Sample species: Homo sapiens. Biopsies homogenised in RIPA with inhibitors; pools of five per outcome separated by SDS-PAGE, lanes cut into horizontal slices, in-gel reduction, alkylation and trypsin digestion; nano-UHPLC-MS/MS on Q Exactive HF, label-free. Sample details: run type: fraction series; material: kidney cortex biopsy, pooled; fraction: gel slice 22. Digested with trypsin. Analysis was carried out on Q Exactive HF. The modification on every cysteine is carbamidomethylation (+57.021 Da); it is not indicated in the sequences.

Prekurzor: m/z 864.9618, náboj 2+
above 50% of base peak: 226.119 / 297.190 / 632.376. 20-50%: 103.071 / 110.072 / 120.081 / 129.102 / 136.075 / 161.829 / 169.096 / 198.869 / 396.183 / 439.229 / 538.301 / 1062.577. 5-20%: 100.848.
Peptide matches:
#1 (+26.02)-AAGVNVEPFWPGLFAK (prob. 40%)
Assignments: 120.081 is F immonium, 129.102 is y1-H2O, 169.096 is b2, 226.119 is b3, 439.229 is b5, 538.301 is b6, 632.376 is y6, 1062.577 is y9